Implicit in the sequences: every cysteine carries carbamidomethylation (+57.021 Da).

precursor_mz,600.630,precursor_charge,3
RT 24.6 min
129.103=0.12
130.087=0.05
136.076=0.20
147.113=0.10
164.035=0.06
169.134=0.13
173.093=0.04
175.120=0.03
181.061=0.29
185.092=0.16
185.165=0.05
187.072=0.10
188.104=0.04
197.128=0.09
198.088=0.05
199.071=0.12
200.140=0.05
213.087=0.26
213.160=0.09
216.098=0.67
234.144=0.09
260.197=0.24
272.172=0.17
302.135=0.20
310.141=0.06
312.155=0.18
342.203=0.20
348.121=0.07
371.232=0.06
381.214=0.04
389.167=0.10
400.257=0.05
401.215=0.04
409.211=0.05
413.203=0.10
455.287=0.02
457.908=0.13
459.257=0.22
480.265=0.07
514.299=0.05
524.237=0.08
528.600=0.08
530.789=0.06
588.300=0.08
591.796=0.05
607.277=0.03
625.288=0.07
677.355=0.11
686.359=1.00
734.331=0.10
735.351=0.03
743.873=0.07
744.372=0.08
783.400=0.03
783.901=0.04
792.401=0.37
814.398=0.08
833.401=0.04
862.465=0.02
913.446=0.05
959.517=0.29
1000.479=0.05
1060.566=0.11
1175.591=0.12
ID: SQPDPVDTPTSSKPQSK at M+1
Confidence: 90%
PTMs: none
Elemental formula: C75H123N21O30
Explained intensity: 67%
Protein match: Proliferation marker protein Ki-67 (MKI67, P46013)
Protein's organism: Homo sapiens
Observed mass: 1798.868 Da (M+1 peak)
Annotated peaks:
129.103: y1-H2O
130.087: y1-NH3
147.113: y1
169.134: int(PV-CO)
173.093: y3-NH3++
185.092: int(PD-CO)
188.104: a2
197.128: int(PV)
198.088: b2-H2O
199.071: b2-NH3
213.087: int(PD)
216.098: b2
234.144: y2
310.141: int(PDP)
312.155: int(DPV)
381.214: y7++
409.211: int(PDPV)
413.203: int(PVDT)
459.257: y4
480.265: y9++
524.237: int(PDPVD)
528.600: y15+++
530.789: y10++
588.300: y11++
607.277: b6-NH3
625.288: int(PDPVDT)
677.355: y13-H2O++
686.359: y13++
743.873: y14++
744.372: y14++ iso1
783.400: y15-H2O++
783.901: y15-H2O++ iso1
792.401: y15++
862.465: y8
959.517: y9
1060.566: y10
1175.591: y11

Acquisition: The sample was taken from Homo sapiens. Conditions of this sample: material: erythroid cells differentiated from umbilical cord blood; fraction: SCX fraction 2; method: label-free, Q Exactive. Proteins were proteolysed with trypsin. The experiment used HCD for fragmentation.